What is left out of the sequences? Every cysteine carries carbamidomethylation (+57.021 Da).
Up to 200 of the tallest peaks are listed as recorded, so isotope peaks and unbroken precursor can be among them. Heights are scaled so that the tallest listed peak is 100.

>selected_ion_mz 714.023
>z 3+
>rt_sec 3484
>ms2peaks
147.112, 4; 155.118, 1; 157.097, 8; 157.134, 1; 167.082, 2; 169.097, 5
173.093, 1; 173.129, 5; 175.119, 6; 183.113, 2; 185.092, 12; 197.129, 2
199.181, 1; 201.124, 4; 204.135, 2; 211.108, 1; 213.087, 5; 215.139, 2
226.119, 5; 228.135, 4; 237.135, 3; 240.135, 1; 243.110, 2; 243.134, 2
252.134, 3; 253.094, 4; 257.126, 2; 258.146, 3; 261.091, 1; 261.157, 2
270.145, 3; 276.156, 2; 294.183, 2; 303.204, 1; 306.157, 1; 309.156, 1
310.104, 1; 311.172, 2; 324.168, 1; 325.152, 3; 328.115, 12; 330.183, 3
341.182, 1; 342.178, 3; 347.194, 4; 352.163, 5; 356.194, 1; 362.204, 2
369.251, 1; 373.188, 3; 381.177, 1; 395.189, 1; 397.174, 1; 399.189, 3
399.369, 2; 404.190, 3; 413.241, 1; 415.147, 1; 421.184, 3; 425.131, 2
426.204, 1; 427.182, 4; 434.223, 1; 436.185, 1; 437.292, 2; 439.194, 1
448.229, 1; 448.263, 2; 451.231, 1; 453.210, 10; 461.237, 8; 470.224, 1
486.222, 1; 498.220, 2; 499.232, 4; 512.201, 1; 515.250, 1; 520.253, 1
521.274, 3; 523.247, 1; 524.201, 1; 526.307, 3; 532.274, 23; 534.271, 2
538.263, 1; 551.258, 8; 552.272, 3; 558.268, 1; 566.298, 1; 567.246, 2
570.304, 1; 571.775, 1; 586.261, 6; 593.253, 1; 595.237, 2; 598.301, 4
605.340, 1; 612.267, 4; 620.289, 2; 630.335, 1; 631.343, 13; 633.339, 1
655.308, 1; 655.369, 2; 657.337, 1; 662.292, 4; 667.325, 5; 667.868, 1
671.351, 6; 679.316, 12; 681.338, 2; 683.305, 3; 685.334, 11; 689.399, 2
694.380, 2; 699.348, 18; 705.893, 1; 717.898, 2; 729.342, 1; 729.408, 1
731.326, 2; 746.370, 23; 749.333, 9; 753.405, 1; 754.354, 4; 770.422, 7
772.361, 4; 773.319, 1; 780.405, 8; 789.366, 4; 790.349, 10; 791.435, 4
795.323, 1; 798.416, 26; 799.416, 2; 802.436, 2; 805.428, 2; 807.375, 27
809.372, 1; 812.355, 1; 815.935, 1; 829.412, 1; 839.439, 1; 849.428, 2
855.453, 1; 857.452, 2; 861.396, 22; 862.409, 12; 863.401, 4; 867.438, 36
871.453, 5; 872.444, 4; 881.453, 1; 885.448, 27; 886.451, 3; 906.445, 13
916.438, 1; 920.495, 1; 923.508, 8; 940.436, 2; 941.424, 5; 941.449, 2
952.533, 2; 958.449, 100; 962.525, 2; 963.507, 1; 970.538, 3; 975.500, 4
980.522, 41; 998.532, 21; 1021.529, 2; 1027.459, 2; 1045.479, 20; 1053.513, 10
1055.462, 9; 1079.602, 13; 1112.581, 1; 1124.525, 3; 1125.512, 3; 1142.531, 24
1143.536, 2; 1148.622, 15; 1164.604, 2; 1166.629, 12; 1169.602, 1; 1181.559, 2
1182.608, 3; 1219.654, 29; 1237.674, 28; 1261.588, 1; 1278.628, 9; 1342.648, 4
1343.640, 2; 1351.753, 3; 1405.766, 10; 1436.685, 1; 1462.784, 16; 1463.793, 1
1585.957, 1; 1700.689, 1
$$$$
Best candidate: LSFVDHVSLPSPDDVANAEK
Probability correct: 0.99
Modifications: none
Elemental formula: C94H146N24O33
Calculated monoisotopic mass: 2139.0484 Da
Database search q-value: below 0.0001
Residues whose order the peaks leave open: L1-S2, V4-H6
Ions assigned: 147.11 y1, 157.10 int(PS-28), 167.08 int(PS-18), 173.13 a2, 183.11 b2-18, 185.09 int(PS), 201.12 b2, 213.09 int(PD), 237.14 int(HV), 253.09 int(DH), 257.13 int(ANA), 258.15 y2-18, 276.16 y2, 306.16 int(HVS-18), 324.17 int(HVS), 328.12 int(PDD), 330.18 b3-18, 347.19 y3, 352.16 int(VDH), 356.19 int(VANA), 397.17 int(PSPD), 415.15 int(SPDD), 427.18 int(PDDV), 434.22 b8-18^2, 439.19 int(DHVS), 451.23 int(VDHV), 461.24 y4, 498.22 int(PDDVA), 499.23 int(FVDH), 512.20 int(PSPDD), 515.25 y5-17, 523.25 y10^2, 532.27 y5, 571.78 y11^2, 598.30 y17^3, 612.27 int(PDDVAN), 631.34 y6, 671.35 a6, 681.34 b6-18, 699.35 b6, 729.34 y7-17, 746.37 y7, 770.42 a7, 780.41 b7-18, 798.42 b7, 799.42 b7 isotope, 857.45 a8, 861.40 y8, 867.44 b8-18, 885.45 b8, 886.45 b8 isotope, 940.44 y9-18, 941.42 y9-17, 958.45 y9, 970.54 a9, 980.52 b9-18, 998.53 b9, 1045.48 y10, 1124.53 y11-18, 1125.51 y11-17, 1142.53 y11, 1143.54 y11 isotope, 1164.60 b11-18, 1182.61 b11, 1342.65 y13, 1343.64 y13 isotope
Likely interfering peptide: ATPAPPVGPALGPHGVSAPQFVQQFNDR [z=4] - 173.09 b2, 175.12 y1, 270.15 b3, 341.18 b4, 404.19 y3, 551.26 y4, 679.32 y5, 807.38 y6, 906.45 y7, 1053.51 y8, 1278.63 y10, 1436.69 y12

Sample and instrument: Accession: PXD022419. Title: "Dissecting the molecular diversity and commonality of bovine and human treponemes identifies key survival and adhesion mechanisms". The sample: organism: Treponema phagedenis; material: cell pellet. The digesting enzyme was trypsin. MS used: Q Exactive.